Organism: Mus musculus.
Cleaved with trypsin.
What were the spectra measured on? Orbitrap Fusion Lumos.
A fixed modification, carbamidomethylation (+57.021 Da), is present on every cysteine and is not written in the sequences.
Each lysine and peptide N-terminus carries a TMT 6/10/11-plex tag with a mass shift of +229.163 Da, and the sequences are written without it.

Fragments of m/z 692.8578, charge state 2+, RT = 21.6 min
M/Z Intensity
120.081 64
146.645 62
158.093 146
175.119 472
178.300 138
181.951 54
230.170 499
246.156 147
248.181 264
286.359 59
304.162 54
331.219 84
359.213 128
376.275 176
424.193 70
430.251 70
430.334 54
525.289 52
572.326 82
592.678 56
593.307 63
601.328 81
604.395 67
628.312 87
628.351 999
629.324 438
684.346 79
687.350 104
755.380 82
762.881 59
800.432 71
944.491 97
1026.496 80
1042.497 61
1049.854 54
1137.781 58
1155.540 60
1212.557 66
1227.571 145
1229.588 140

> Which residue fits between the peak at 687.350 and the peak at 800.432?
Measured gap 113.082 versus residue mass 113.084: a match to leucine or isoleucine (L/I).

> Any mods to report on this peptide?
No modification to report.

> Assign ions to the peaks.
175.119 (y1), 304.162 (y2), 755.380 (y7), 1026.496 (y10), 359.213 (b1), 430.251 (b2), 687.350 (b5), 800.432 (b6), 944.491 (b8), 158.093 (y1-NH3), 424.193 (y3-NH3), 331.219 (a1), 684.346 (prec-NH3²⁺), 230.170 (tag ion)

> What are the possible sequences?
EAAEGLGSHER (confidence 99%)

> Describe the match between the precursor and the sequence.
That is an error of +4.7 ppm, since the calculated m/z is 692.8545.